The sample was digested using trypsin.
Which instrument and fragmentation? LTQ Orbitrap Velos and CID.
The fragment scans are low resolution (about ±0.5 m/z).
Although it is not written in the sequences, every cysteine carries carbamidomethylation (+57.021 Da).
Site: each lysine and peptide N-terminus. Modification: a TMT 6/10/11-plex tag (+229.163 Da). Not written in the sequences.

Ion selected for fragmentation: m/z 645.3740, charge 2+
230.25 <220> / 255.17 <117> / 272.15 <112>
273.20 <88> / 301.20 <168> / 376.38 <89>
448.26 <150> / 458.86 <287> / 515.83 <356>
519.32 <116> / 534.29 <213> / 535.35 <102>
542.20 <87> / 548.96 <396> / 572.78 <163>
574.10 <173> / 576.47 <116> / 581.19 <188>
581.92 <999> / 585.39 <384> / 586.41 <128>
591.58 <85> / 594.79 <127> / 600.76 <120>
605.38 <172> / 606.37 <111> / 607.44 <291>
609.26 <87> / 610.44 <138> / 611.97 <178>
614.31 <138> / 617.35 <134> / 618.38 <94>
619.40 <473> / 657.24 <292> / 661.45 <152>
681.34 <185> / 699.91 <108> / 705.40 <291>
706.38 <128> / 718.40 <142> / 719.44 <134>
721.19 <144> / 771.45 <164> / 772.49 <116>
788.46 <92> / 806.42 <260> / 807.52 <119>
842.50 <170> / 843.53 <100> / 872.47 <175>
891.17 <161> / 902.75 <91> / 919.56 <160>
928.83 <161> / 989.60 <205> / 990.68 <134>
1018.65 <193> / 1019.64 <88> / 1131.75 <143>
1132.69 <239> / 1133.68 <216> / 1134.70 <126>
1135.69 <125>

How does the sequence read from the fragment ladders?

Precursor: m/z 645.3740; charge: 2+; neutral mass: 1288.733 Da.

y series, C-terminal residue first, counted from water plus a proton (19.018):
y2 272.15: +253.13 = a gap, perhaps P + R
y 585.39: +313.24 = a stretch of undetermined residues
y 771.45: +186.06 = a gap, perhaps W, or A + D, or E + G, or S + V
y 842.50: +71.05 = A
y 989.60: +147.10 = F
Whole peptide (MH+) minus the last y ion: 300.14 = A with the terminal +229.16

b series, N-terminal end first, starting from the mass of a proton (1.007):
b1 301.20: +300.19 = A with the terminal +229.16
b2 448.26: +147.06 = F
b3 519.32: +71.06 = A
b4 576.47: +57.15 = G
b5 705.40: +128.93 = E
b6 806.42: +101.02 = T
b7 919.56: +113.14 = L/I
b8 1018.65: +99.09 = V
Remaining mass between the last b ion and MH+ - H2O: 253.08 = a gap, perhaps P + R

Combined: AFAGETLV{253.13}. These steps give only the mass of each gap. Read L as L or I.

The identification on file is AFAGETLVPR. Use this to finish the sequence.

Gap 253.13 -> PR (253.154)
The whole peptide comes to 1288.734 Da, against 1288.733 measured.

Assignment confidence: secure
Fragment matches: 255.17 y2-17, 272.15 y2, 301.20 b1, 448.26 b2, 519.32 b3, 576.47 b4, 585.39 y5, 586.41 y5 13C, 705.40 b5, 706.38 b5 13C, 771.45 y7, 788.46 b6-18, 806.42 b6, 807.52 b6 13C, 842.50 y8, 843.53 y8 13C, 919.56 b7, 989.60 y9, 990.68 y9 13C, 1018.65 b8, 1019.64 b8 13C